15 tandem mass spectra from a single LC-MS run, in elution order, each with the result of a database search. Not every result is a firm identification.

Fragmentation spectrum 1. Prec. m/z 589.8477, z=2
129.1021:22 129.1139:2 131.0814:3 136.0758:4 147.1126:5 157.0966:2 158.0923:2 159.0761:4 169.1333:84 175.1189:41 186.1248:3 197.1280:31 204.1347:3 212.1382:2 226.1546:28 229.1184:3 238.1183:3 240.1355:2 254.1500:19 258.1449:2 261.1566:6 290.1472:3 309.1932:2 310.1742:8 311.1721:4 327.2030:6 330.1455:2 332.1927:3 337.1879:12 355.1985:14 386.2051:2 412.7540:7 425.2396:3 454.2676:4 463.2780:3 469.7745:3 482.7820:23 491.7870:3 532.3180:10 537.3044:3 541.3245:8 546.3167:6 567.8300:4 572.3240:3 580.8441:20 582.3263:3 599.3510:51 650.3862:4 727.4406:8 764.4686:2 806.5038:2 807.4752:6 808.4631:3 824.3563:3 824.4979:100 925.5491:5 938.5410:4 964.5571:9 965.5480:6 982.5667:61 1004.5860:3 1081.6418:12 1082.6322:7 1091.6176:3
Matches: {"PVGTPKPVIDR": "almost certain, 99%"}
Labelled peaks: {"824.4979": "y7", "169.1333": "a2", "982.5667": "y9", "599.3510": "y5", "175.1189": "y1", "197.1280": "b2", "226.1546": "a3", "482.7820": "y9-H2O^2", "129.1021": "internal VG-CO", "580.8441": "precursor-H2O^2", "254.1500": "b3", "355.1985": "b4", "1081.6418": "y10", "337.1879": "b4-H2O", "532.3180": "y10-H2O^2", "964.5571": "y9-H2O", "541.3245": "y10^2", "727.4406": "y6", "412.7540": "y7^2", "965.5480": "y9-NH3", "807.4752": "y7-NH3", "327.2030": "a4", "925.5491": "y8", "650.3862": "internal PKPVID", "159.0761": "internal GT", "454.2676": "y8-H2O^2", "582.3263": "y5-NH3", "491.7870": "y9^2", "463.2780": "y8^2", "290.1472": "y2", "425.2396": "internal PVID", "131.0814": "internal GT-CO", "229.1184": "internal ID", "1004.5860": "b10", "258.1449": "internal VGT", "157.0966": "internal VG", "386.2051": "y3-NH3", "240.1355": "internal VGT-H2O", "158.0923": "y1-NH3", "129.1139": "imm(R)"}

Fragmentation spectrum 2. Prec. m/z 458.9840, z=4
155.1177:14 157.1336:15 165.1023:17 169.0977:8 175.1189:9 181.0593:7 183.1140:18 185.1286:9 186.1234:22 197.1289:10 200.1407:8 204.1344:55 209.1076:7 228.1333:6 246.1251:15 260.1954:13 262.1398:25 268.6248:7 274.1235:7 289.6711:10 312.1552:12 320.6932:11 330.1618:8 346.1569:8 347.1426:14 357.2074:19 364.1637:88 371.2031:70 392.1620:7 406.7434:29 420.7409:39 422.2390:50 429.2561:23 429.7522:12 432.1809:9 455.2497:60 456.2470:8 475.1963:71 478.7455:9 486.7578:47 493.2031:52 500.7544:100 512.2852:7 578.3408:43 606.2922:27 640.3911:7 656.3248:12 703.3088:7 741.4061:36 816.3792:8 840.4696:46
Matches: {"LAK(+57.02)AHYVC(+57.02)LNIEC(+57.02)GK": "less likely, 35%", "(+57.02)-LAKAHYVC(+57.02)LNIEC(+57.02)GK": "less likely, 25%", "LAKAH(+57.02)YVC(+57.02)LNIEC(+57.02)GK": "less likely, 10%", "other": "less likely, 30%"}
The site of the modification is ambiguous.
Labelled peaks (top candidate): {"500.7544": "b8^2", "364.1637": "y3", "475.1963": "y4-H2O", "371.2031": "b6^2", "204.1344": "y2", "493.2031": "y4", "840.4696": "b7", "578.3408": "b5", "420.7409": "b7^2", "741.4061": "b6", "606.2922": "y5", "186.1234": "y2-H2O", "157.1336": "a2", "246.1251": "internal C(+57.02)L-CO", "347.1426": "y3-NH3", "289.6711": "b5^2", "185.1286": "b2", "816.3792": "y7-NH3", "346.1569": "y3-H2O", "200.1407": "internal LN-CO", "703.3088": "y6-NH3", "274.1235": "internal C(+57.02)L", "228.1333": "internal LN"}

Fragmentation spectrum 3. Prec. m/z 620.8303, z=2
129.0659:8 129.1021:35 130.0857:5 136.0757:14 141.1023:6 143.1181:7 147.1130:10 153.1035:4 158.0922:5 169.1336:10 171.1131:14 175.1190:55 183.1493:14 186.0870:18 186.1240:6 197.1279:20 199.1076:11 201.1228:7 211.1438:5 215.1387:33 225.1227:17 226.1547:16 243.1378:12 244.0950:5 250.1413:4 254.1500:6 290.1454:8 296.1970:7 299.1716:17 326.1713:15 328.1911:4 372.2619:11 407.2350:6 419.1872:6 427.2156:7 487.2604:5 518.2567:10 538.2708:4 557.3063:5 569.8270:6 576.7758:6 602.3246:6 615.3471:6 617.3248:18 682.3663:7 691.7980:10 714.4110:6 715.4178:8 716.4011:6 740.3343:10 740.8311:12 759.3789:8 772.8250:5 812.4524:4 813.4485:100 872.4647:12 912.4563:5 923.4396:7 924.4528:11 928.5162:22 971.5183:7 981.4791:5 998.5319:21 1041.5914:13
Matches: {"ELGQPVVVEN(+0.98)R": "almost certain, 99%"}
Labelled peaks: {"813.4485": "y7", "175.1190": "y1", "215.1387": "a2", "998.5319": "y9", "617.3248": "y5", "225.1227": "b2-H2O", "299.1716": "internal LGQ", "243.1378": "b2", "518.2567": "y4", "290.1454": "y2", "296.1970": "internal PVV", "716.4011": "y6", "419.1872": "y3", "407.2350": "y7^2", "158.0922": "y1-NH3"}

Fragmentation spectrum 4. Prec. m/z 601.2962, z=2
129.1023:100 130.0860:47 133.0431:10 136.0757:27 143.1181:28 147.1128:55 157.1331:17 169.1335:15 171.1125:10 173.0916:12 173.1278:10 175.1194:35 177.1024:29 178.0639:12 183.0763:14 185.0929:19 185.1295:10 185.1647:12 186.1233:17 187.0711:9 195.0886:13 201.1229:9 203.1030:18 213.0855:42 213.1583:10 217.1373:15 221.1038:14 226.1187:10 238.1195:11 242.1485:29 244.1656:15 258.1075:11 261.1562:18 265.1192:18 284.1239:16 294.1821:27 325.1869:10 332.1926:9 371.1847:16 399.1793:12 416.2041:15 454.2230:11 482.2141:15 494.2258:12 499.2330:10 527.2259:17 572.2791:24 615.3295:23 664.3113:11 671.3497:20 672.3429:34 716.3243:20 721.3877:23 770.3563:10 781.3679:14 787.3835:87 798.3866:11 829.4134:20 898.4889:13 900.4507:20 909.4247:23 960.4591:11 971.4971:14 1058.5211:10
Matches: {"ETALN(+0.98)GPWANK": "almost certain, 99%"}
Labelled peaks: {"129.1023": "y1-H2O", "787.3835": "y7", "147.1128": "y1", "130.0860": "y1-NH3", "213.0855": "b2-H2O", "672.3429": "y6", "615.3295": "y5", "900.4507": "y8", "203.1030": "a2", "261.1562": "y2", "284.1239": "b3-H2O", "971.4971": "y9", "770.3563": "y7-NH3", "332.1926": "y3"}

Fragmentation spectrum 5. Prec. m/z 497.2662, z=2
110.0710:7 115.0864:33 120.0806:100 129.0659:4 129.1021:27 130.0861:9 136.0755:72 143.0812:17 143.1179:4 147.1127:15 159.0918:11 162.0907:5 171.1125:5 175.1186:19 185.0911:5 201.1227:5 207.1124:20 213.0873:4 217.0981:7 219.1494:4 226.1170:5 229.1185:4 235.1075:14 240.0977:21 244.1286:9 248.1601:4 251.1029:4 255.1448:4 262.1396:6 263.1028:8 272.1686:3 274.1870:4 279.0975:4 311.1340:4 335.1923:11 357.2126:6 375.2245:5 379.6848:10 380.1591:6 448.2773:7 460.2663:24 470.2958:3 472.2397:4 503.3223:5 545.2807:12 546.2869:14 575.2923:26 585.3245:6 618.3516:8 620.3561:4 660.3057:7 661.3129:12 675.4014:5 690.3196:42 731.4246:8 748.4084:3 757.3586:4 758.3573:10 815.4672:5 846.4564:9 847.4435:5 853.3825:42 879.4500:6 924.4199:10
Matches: {"FDIDKIDK": "almost certain, 98%"}
Labelled peaks: {"120.0806": "imm(F)", "129.1021": "y1-H2O", "147.1127": "y1", "235.1075": "a2", "130.0861": "y1-NH3", "846.4564": "y7", "244.1286": "y2-H2O", "263.1028": "b2", "731.4246": "y6", "618.3516": "y5", "357.2126": "y3-H2O", "262.1396": "y2", "375.2245": "y3", "503.3223": "y4", "472.2397": "internal DIDK", "470.2958": "internal IDKI"}

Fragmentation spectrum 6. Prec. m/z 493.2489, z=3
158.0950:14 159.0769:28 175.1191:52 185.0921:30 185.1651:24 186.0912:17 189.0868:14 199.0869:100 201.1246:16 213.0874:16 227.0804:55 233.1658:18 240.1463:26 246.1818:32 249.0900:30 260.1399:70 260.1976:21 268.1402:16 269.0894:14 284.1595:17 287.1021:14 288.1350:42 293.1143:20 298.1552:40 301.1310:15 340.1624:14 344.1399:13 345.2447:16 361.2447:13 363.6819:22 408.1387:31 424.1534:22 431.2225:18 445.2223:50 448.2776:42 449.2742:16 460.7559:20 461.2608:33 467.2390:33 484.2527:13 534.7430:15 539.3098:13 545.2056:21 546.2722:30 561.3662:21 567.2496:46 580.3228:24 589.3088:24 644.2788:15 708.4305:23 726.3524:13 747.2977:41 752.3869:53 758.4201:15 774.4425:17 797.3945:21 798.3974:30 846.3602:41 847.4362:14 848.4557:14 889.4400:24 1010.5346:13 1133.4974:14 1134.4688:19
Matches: {"GT(-18.01)FVTTHYEDVVK": "less likely, 25%", "GTFVTT(-18.01)HYEDVVK": "less likely, 25%", "GTFVT(-18.01)THYEDVVK": "less likely, 25%", "other": "less likely, 25%"}
The site of the modification is ambiguous.
Labelled peaks (top candidate): {"260.1399": "a3", "752.3869": "y6", "445.2223": "b8^2", "567.2496": "b10^2", "288.1350": "b3", "246.1818": "y2", "408.1387": "internal YED", "546.2722": "y9^2", "589.3088": "b6", "889.4400": "y7", "363.6819": "b7^2", "345.2447": "y3", "340.1624": "internal TTH", "1133.4974": "b10", "726.3524": "b7"}

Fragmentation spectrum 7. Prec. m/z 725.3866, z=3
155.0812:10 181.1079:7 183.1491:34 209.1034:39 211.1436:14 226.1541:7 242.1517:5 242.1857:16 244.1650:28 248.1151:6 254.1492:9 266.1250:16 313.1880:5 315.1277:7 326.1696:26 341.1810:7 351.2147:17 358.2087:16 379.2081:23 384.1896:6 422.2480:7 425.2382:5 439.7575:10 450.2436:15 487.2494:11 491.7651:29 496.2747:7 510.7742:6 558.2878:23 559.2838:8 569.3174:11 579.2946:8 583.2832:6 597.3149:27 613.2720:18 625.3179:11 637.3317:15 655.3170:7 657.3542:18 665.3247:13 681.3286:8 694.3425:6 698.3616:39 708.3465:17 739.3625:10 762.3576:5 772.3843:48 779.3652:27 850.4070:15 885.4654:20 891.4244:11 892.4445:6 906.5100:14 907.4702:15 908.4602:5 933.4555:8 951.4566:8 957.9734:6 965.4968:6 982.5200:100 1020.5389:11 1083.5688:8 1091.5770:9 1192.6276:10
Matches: {"LKPGVGTN(-17.03)GVNATPLDVAENPK": "about even, 60%", "LKPGVGTNGVN(-17.03)ATPLDVAENPK": "less likely, 5%", "other": "less likely, 35%"}
The site of the modification is ambiguous.
Labelled peaks (top candidate): {"982.5200": "y9", "772.3843": "y7", "491.7651": "y9^2", "244.1650": "y2", "326.1696": "internal PLD", "558.2878": "y5", "885.4654": "y8", "657.3542": "y6", "358.2087": "y3", "242.1857": "b2", "906.5100": "b10", "487.2494": "y4", "1020.5389": "b11", "625.3179": "internal PLDVAE", "1192.6276": "b13", "1091.5770": "b12", "254.1492": "internal PGV", "1083.5688": "y10", "315.1277": "internal AEN", "226.1541": "y2-H2O", "496.2747": "internal PLDVA", "341.1810": "y3-NH3", "510.7742": "b11^2", "965.4968": "y9-NH3", "384.1896": "internal NATP", "957.9734": "y20-H2O^2", "425.2382": "internal PLDV"}

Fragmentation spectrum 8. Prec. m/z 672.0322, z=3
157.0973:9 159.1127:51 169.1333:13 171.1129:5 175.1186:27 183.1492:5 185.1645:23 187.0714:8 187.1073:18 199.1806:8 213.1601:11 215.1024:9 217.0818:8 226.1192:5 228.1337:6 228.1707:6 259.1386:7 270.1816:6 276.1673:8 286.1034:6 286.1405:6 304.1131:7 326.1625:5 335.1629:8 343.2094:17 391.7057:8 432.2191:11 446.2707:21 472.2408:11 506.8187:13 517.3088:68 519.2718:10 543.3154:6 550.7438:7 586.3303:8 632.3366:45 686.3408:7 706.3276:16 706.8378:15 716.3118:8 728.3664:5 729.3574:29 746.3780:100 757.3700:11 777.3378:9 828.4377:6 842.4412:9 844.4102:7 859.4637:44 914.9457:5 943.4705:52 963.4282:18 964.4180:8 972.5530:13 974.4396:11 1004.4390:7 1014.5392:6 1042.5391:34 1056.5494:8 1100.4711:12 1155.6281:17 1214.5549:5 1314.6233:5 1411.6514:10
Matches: {"VKSEVGEVDVLINN(+0.98)AGITR": "almost certain, 99%"}
Labelled peaks: {"746.3780": "y7", "517.3088": "y5", "943.4705": "b9", "632.3366": "y6", "859.4637": "y8", "1042.5391": "b10", "729.3574": "y7-NH3", "175.1186": "y1", "185.1645": "internal VL-CO", "446.2707": "y4", "187.1073": "internal VD-CO", "1155.6281": "b11", "972.5530": "y9", "472.2408": "b9^2", "213.1601": "internal VL", "157.0973": "internal VG", "215.1024": "internal VD", "842.4412": "y8-NH3", "276.1673": "y2", "187.0714": "internal GE", "217.0818": "internal SE", "259.1386": "y2-NH3", "828.4377": "b8", "228.1337": "internal IN", "228.1707": "b2", "543.3154": "b5", "286.1405": "internal EVG", "728.3664": "y7-H2O", "171.1129": "internal GI"}

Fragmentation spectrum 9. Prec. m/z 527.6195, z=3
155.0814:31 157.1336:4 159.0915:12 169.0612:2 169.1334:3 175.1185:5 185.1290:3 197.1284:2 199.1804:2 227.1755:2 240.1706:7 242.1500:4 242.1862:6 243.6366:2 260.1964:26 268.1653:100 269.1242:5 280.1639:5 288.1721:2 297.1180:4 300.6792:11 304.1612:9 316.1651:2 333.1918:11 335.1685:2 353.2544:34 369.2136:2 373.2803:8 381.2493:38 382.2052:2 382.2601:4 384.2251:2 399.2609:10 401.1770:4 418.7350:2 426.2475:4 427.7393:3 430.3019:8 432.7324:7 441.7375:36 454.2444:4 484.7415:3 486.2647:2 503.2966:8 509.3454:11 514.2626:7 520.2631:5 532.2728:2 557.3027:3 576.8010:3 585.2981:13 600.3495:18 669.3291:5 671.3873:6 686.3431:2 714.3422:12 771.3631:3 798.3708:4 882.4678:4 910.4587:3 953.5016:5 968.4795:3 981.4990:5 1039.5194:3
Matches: {"DREIAET(-18.01)LAPGLWK": "highly likely, 85%", "other": "less likely, 15%"}
Labelled peaks: {"268.1653": "internal T(-18.01)LA", "600.3495": "y5", "585.2981": "b5", "714.3422": "b6", "159.0915": "imm(W)", "300.6792": "y5^2", "333.1918": "y2", "503.2966": "y4", "514.2626": "b4", "671.3873": "y6", "953.5016": "a9", "981.4990": "b9", "401.1770": "b3", "454.2444": "internal PGLW", "882.4678": "a8", "910.4587": "b8", "557.3027": "a5", "686.3431": "a6", "486.2647": "a4", "316.1651": "y2-NH3", "384.2251": "y7-NH3^2", "243.6366": "y4-NH3^2"}

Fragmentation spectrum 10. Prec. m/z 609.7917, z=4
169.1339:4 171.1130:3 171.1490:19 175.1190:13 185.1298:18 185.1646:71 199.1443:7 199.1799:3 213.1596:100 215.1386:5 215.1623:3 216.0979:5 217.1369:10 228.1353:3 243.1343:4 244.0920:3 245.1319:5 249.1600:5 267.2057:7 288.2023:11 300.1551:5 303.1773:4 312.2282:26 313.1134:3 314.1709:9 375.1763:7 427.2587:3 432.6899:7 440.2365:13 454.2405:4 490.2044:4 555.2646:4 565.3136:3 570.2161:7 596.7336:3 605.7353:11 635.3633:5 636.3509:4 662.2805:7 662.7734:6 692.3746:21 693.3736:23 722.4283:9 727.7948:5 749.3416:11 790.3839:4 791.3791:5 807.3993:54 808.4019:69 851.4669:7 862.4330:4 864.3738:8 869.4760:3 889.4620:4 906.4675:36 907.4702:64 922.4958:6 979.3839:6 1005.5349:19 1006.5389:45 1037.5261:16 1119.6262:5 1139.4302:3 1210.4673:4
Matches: {"ALELLSQNLMLAC(+57.02)DN(+0.98)GHDHGAR": "almost certain, 99%"}
Labelled peaks: {"185.1298": "b2", "175.1190": "y1", "440.2365": "y4", "605.7353": "y11^2", "749.3416": "y7", "314.1709": "b3", "864.3738": "y8", "375.1763": "y7^2", "570.2161": "y10^2", "432.6899": "y8^2", "851.4669": "b8-H2O", "662.2805": "y12^2", "727.7948": "y13^2", "303.1773": "y3", "555.2646": "y5", "1210.4673": "y11", "490.2044": "y9^2", "869.4760": "b8", "1139.4302": "y10", "427.2587": "b4", "596.7336": "y11-H2O^2"}

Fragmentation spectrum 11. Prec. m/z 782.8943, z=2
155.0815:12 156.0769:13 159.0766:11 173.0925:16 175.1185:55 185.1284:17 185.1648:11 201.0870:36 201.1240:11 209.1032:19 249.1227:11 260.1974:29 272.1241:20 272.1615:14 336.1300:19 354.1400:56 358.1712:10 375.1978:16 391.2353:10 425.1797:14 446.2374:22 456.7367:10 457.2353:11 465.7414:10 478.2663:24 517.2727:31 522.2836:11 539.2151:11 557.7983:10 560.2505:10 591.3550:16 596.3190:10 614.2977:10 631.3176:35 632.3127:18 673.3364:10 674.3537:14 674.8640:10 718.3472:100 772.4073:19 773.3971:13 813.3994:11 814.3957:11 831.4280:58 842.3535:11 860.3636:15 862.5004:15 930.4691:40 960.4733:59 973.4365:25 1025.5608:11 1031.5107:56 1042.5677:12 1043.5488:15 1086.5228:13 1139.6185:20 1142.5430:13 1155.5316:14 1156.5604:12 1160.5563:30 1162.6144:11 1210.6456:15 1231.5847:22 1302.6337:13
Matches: {"TDHANYSALLSMLK at M+1": "almost certain, 99%"}
Labelled peaks: {"354.1400": "b3", "260.1974": "y2", "973.4365": "b9", "478.2663": "y4", "1139.6185": "y10", "336.1300": "b3-H2O", "591.3550": "y5", "1210.6456": "y11", "862.5004": "y8", "860.3636": "b8", "425.1797": "b4", "272.1615": "internal SAL", "674.3537": "y12^2", "1155.5316": "b11-H2O", "773.3971": "precursor-H2O^2", "1086.5228": "b10", "1025.5608": "y9", "842.3535": "b8-H2O", "539.2151": "b5", "391.2353": "y3"}

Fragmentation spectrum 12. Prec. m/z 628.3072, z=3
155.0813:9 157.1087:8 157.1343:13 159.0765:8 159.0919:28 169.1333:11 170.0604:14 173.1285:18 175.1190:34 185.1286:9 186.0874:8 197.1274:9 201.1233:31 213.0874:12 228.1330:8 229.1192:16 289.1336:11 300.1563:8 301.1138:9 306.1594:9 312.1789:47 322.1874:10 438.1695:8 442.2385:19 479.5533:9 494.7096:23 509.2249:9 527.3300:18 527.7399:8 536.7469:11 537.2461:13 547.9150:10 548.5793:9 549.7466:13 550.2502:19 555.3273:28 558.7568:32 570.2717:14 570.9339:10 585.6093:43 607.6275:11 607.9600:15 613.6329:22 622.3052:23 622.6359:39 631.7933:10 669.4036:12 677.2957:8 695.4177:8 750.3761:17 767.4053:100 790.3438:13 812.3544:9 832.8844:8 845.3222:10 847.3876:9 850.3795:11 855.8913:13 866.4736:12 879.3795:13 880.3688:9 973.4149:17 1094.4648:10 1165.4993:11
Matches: {"RVEGLPDVPTFGEMGLK plus a calcium ion in place of two protons (+37.947 Da), site not determined": "about even, 40%", "other": "about even, 60%"}
Labelled peaks: {"767.4053": "b7", "622.6359": "precursor-NH3^3", "558.7568": "y10^2", "555.3273": "b5", "622.3052": "precursor-H2O^3", "550.2502": "y10-NH3^2", "442.2385": "b4", "527.3300": "a5", "750.3761": "b7-NH3", "549.7466": "y10-H2O^2", "866.4736": "b8", "509.2249": "y9^2", "812.3544": "b15^2", "300.1563": "internal EGL"}

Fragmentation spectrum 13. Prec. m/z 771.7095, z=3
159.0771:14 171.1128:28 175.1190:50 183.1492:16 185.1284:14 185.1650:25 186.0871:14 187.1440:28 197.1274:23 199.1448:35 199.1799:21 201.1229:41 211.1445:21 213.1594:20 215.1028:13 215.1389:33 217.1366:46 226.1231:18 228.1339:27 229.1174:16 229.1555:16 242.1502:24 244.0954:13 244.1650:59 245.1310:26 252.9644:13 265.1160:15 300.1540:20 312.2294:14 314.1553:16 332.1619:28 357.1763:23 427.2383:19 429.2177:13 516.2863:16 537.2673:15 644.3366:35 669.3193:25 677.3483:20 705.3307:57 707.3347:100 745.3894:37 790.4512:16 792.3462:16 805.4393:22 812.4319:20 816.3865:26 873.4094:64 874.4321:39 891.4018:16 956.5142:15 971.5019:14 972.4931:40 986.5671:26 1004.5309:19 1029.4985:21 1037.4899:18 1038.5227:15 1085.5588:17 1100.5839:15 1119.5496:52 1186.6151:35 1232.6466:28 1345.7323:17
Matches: {"MLSIVPLMAGGGM(+15.99)YETGAGGSAPK at M+2": "about even, 60%", "MLSIVPLM(+15.99)AGGGMYETGAGGSAPK at M+2": "less likely, 30%"}
The site of the modification is ambiguous.
Labelled peaks (top candidate): {"244.1650": "y2", "217.1366": "a2", "874.4321": "y10", "745.3894": "y9", "644.3366": "y8", "332.1619": "b3", "245.1310": "b2", "427.2383": "b4-H2O", "1037.4899": "y11", "314.1553": "b3-H2O", "516.2863": "y6", "956.5142": "b9", "186.0871": "internal AGG"}

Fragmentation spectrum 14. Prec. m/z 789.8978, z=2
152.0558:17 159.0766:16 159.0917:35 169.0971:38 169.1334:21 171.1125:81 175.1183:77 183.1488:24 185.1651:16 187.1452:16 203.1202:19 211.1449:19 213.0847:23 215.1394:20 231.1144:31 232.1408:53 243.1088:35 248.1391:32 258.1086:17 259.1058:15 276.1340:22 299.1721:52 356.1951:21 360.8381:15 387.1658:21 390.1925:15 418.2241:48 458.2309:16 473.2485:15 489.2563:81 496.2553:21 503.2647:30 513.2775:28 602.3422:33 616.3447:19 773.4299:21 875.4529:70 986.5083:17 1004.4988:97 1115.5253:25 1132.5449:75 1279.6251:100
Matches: {"GIQFQESWLAWGR at M+1": "almost certain, 99%"}
Labelled peaks: {"1279.6251": "y10", "1004.4988": "y8", "489.2563": "y4", "171.1125": "b2", "175.1183": "y1", "1132.5449": "y9", "875.4529": "y7", "232.1408": "y2", "299.1721": "b3", "418.2241": "y3", "159.0917": "imm(W)", "602.3422": "y5", "248.1391": "internal QF-CO", "1115.5253": "y9-NH3", "276.1340": "internal QF", "258.1086": "internal QE"}

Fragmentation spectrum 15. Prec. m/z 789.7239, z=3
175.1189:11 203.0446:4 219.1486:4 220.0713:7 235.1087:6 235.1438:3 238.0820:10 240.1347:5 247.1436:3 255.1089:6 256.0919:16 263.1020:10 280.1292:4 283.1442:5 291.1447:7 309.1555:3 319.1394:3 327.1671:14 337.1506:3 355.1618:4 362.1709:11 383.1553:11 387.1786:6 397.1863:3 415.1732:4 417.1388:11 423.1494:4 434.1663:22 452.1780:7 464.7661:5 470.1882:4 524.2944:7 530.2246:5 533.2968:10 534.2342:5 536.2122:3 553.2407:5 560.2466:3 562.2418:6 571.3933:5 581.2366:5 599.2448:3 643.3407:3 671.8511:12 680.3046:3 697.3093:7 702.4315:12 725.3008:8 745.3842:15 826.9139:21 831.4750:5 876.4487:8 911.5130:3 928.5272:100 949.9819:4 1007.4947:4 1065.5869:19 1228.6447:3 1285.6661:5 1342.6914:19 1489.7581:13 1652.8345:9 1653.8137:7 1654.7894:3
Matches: {"S(-18.01)QGVDFVYFGGYHPEMGLLLR": "highly likely, 85%", "other": "less likely, 15%"}
Labelled peaks: {"928.5272": "y8", "826.9139": "y14^2", "1342.6914": "y12", "1065.5869": "y9", "745.3842": "y13^2", "1489.7581": "y13", "702.4315": "y6", "671.8511": "y12^2", "175.1189": "y1", "362.1709": "internal VDF", "533.2968": "y9^2", "238.0820": "b3-NH3", "263.1020": "internal DF", "1652.8345": "y14", "876.4487": "y15^2", "452.1780": "b5-NH3", "524.2944": "y9-H2O^2", "255.1089": "b3", "235.1087": "internal DF-CO", "571.3933": "y5", "831.4750": "y7", "464.7661": "y8^2", "1285.6661": "y11", "949.9819": "y16^2", "415.1732": "internal GGYH", "1007.4947": "y17^2", "219.1486": "internal FV-CO", "643.3407": "y11^2", "1228.6447": "y10", "247.1436": "internal FV", "599.2448": "b6-NH3", "337.1506": "b4-NH3"}

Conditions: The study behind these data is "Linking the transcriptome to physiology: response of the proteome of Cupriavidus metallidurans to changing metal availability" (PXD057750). The material is from Cupriavidus metallidurans CH34. Conditions of this sample: medium: Tris-buffered mineral salt medium with sodium gluconate. Proteins were cut into peptides with trypsin. Spectra were acquired by HCD fragmentation; the instrument was Orbitrap Exploris 480.